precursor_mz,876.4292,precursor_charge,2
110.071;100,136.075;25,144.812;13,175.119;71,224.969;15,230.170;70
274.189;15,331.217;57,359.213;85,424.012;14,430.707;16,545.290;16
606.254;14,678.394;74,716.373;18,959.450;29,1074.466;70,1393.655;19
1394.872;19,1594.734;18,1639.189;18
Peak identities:
y(1) 175.119
y(2) 274.189
y(5) 678.394
y(11) 1393.655
b(1) 359.213
b(2) 545.290
b(6) 959.450
b(7) 1074.466
a(1) 331.217
Imm-Y 136.075
intact tag 230.170
Possible sequences:
1. [TMT6plex]-EWGNQDDYQLVR, 99%
Modifications: a TMT 6/10/11-plex tag on the N-terminus; Mass error: -2.2 ppm; Share of listed intensity explained: 68%; Bond coverage: 6 of 11; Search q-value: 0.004; Observed mass: 1750.844 Da; Cleavage: one end was not made by the enzyme; Residues the ladder does not order: G3-D6, Y8-L10

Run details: Sample species: Homo sapiens. Recorded for this sample: material: lysate mix of HEK293, K-562, HepG2 cells and placenta; method: kinobeads pull-down, TMT labelled. The peptides come from proteins digested with trypsin.